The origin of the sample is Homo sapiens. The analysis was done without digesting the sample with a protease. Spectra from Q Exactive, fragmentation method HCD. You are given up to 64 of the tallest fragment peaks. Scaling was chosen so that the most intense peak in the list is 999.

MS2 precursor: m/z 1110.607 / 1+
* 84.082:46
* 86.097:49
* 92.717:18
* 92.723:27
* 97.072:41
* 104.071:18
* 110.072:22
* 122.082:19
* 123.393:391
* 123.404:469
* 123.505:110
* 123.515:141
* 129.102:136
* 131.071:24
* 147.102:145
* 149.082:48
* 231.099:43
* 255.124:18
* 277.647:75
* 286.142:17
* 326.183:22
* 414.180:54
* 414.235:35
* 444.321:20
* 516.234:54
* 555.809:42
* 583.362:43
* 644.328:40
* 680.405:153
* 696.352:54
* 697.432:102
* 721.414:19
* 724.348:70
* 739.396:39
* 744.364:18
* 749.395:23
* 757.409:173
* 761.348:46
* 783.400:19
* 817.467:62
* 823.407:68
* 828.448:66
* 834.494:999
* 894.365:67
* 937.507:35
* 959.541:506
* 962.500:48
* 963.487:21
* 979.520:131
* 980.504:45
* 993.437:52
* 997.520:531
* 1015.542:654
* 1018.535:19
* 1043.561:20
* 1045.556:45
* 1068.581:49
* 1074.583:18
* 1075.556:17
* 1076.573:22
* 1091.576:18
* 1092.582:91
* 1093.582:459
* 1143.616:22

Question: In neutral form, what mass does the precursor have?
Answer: Multiplying (m/z − 1.00728) by 1 gives a neutral mass of 1109.600 Da.

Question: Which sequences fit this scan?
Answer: FEHPNVVRL (prob. 99%)

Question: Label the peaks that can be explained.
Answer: L/I immonium (86.097); H immonium (110.072); b3 (414.180); y5-NH3 (583.362); y6-NH3 (680.405); a6 (696.352); y6 (697.432); b6 (724.348); y7-NH3 (817.467); b7 (823.407); y7 (834.494); b8-NH3 (962.500); b8 (979.520); prec-H2O (1092.582); prec-NH3 (1093.582)

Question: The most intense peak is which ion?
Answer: At m/z 834.494 the ion is y7, which denotes the last 7 residues (HPNVVRL), charge 1+.

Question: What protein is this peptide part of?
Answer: Cyclin-dependent kinase 4 (CDK4, P11802), residues 66 to 74 (shared; other genes: 1).